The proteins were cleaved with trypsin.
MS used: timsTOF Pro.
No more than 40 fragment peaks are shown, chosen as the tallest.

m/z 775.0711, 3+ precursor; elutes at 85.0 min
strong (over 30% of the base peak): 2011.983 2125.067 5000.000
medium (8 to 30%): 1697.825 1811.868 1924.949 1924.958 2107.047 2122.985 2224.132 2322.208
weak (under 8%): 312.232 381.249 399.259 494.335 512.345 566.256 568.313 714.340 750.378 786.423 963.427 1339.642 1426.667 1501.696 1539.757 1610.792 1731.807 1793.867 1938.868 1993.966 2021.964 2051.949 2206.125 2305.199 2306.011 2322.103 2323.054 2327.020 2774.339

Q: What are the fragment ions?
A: 312.232 b3, 381.249 b4-H2O, 399.259 b4, 494.335 b5-H2O, 512.345 b5, 963.427 y8, 1339.642 y11, 1426.667 y12, 1539.757 y13, 1610.792 y14, 1697.825 y15, 1793.867 y16-H2O, 1811.868 y16, 1924.949 y17, 1993.966 y18-H2O, 2011.983 y18, 2107.047 y19-H2O, 2125.067 y19, 2206.125 y20-H2O, 2224.132 y20

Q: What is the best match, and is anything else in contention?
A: VVLSLNSAISTFKPDVQDMMK (99%)

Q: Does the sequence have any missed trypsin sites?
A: Missed sites: 0.

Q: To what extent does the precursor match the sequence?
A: The theoretical value, m/z 775.0727, yields a relative error of -2.1 ppm.